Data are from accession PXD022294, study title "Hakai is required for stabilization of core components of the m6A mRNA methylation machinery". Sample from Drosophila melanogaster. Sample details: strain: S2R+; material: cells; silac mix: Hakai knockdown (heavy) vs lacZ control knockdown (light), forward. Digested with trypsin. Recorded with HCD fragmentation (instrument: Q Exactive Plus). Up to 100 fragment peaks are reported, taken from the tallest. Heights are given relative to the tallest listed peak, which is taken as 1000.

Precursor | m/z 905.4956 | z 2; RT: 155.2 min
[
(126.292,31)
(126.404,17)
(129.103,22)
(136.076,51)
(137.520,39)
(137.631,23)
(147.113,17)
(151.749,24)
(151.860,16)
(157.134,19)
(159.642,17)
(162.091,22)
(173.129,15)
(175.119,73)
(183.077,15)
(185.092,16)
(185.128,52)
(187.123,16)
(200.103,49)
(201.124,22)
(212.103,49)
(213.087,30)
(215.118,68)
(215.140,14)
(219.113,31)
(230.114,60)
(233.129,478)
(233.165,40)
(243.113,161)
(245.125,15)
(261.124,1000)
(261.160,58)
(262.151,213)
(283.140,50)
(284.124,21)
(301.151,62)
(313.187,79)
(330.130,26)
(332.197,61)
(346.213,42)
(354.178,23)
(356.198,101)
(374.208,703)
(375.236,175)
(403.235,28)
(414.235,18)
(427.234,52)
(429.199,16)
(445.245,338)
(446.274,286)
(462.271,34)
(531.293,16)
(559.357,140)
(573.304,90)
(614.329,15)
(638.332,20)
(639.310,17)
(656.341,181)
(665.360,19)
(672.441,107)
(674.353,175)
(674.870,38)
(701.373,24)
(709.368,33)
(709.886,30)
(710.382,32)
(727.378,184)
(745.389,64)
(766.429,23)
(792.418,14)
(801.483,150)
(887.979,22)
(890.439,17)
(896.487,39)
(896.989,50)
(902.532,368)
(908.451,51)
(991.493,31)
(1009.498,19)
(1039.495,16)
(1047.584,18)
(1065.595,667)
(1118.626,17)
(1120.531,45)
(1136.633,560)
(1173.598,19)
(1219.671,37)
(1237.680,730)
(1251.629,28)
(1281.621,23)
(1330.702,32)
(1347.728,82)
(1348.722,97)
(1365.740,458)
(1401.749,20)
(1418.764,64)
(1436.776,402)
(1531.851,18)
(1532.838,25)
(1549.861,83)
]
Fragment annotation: 175.119 y1; 262.151 y2; 375.236 y3; 446.274 y4; 559.357 y5; 672.441 y6; 801.483 y7; 902.532 y8; 1065.595 y9; 1136.633 y10; 1237.680 y11; 1365.740 y12; 1436.776 y13; 1549.861 y14; 261.124 b2; 374.208 b3; 445.245 b4; 573.304 b5; 674.353 b6; 745.389 b7; 908.451 b8; 1009.498 b9; 1251.629 b11; 245.125 y2-NH3; 1047.584 y9-H2O; 1118.626 y10-H2O; 1219.671 y11-H2O; 1347.728 y12-H2O; 1348.722 y12-NH3; 1418.764 y13-H2O; 709.886 y13-H2O^2+; 710.382 y13-NH3^2+; 1531.851 y14-H2O; 1532.838 y14-NH3; 766.429 y14-H2O^2+; 243.113 b2-H2O; 356.198 b3-H2O; 427.234 b4-H2O; 656.341 b6-H2O; 727.378 b7-H2O; 890.439 b8-H2O; 991.493 b9-H2O; 1120.531 b10-H2O; 233.129 a2; 346.213 a3; 896.487 precursor-H2O^2+; 157.134 LA-CO internal; 173.129 LS-CO internal; 185.128 LA internal; 200.103 AQ internal; 201.124 LS internal; 212.103 QT-H2O internal; 230.114 QT internal; 233.165 FL-CO internal; 261.160 FL internal; 283.140 AQT-H2O internal; 301.151 AQT internal; 313.187 LAQ internal; 332.197 FLA internal; 414.235 LAQT internal; 136.076 immonium Y; 896.989 precursor-H2O^2+ isotope
Proposed peptides:
  [Acetyl]-AFLAQTAYTELLALSR, probability 60%
Neutral mass: 1808.977 Da